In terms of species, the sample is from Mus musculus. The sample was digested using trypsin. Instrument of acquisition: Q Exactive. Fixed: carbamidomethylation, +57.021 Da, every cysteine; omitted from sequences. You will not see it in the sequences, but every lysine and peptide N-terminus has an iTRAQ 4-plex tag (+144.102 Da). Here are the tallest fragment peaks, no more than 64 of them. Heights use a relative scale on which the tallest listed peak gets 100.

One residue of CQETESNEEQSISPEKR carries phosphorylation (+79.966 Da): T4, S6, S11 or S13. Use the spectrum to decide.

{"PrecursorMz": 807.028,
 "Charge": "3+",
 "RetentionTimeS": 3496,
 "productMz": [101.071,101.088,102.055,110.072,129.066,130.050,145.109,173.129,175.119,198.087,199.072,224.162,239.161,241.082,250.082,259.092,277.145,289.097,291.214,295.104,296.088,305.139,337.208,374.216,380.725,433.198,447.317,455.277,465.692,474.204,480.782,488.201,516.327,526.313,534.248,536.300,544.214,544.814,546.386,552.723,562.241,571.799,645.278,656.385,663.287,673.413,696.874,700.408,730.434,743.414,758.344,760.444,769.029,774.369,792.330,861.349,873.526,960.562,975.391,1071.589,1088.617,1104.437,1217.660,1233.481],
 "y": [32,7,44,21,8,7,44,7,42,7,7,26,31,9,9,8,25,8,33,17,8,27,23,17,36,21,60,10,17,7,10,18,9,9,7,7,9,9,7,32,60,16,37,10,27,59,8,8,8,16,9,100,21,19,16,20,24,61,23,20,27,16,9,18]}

S6 fits b4 at 663.287 and b5 at 792.330; the alternative, T4, fails to. Ion(s) y7^2 at 480.782, y7 at 960.562 and y8 at 1088.617: match for S6, no match for S11. When tested against y5^2 at 380.725, y5 at 760.444 and y7 at 960.562, the placement at S6 holds and the placement at S13 does not. S6 bears the modification, and the peptide is CQETES[Phospho]NEEQSISPEKR.

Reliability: very high
Ions assigned: 760.44 [y5], 960.56 [y7], 447.32 [y2], 562.24 [b3], 673.41 [y4], 145.11 [tag ion], 102.06 [immonium E], 175.12 [y1], 645.28 [b4-H2O], 380.73 [y5^2], 101.07 [immonium Q], 663.29 [b4], 1088.62 [y8], 305.14 [b1], 224.16 [y2^2], 277.15 [a1], 873.53 [y6], 337.21 [y4^2], 975.39 [b7-H3PO4], 433.20 [b2], 861.35 [b6-H3PO4], 1071.59 [y8-NH3], 774.37 [precursor-H3PO4^3], 488.20 [int. QETE], 1233.48 [b9-H3PO4], 743.41 [y5-NH3], 1104.44 [b8-H3PO4], 792.33 [b5], 656.39 [y4-NH3], 480.78 [y7^2], 241.08 [int. EE-H2O], 1217.66 [y9], 544.81 [y8^2], 259.09 [int. EE], 534.25 [a3], 536.30 [y8-NH3^2]